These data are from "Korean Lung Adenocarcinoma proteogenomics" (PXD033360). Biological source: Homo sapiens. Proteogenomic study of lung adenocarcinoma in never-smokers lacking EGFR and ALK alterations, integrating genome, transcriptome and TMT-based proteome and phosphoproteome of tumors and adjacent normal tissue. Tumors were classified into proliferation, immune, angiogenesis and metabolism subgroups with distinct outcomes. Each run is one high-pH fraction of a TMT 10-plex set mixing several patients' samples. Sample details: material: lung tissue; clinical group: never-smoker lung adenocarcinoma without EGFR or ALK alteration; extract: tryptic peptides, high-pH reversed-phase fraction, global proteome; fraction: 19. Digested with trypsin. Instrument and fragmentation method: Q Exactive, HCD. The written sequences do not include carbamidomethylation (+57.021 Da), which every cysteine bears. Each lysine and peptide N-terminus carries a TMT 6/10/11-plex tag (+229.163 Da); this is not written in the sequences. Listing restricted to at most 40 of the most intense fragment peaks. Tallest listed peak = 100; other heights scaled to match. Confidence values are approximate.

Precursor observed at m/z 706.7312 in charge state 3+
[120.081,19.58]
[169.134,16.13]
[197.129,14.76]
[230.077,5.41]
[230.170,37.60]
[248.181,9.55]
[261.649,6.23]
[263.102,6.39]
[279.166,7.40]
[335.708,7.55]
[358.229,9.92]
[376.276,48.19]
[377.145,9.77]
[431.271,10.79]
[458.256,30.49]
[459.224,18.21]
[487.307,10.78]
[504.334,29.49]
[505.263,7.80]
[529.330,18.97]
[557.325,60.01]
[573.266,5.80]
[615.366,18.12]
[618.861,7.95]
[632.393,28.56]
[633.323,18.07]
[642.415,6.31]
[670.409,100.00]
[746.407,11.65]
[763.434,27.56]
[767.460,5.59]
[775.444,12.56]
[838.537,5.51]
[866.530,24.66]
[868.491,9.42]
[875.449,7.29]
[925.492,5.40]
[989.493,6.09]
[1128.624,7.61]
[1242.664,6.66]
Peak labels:
- 376.276: y(1) +K
- 504.334: y(2) +Q
- 632.393: y(3) +Q
- 763.434: y(4) +M
- 458.256: b(2) +NN
- 557.325: b(3) +V
- 670.409: b(4) +L
- 767.460: b(5) +P
- 866.530: b(6) +V
- 1128.624: b(8) +FD
- 1242.664: b(9) +N
- 487.307: y(2)-NH3
- 615.366: y(3)-NH3
- 746.407: y(4)-NH3
- 529.330: a(3)
- 642.415: a(4)
- 838.537: a(6)
- 169.134: internal-PV-CO
- 197.129: internal-PV
- 230.077: internal-DN
- 263.102: internal-FD
- 377.145: internal-FDN
- 459.224: internal-PVFD
- 573.266: internal-PVFDN
- 120.081: F immonium
- 230.170: cleaved tag
ID: NNVLPVFDNLMQQK
How sure: 0.99
Also possible: none
Mods: only the fixed ones
Error: +0.4 ppm
Intensity explained: 82%
Backbone bonds with an ion: 11 of 13
Protein: Cathepsin D (CTSD, P07339)
Organism: Homo sapiens
Measured neutral mass: 2117.172 Da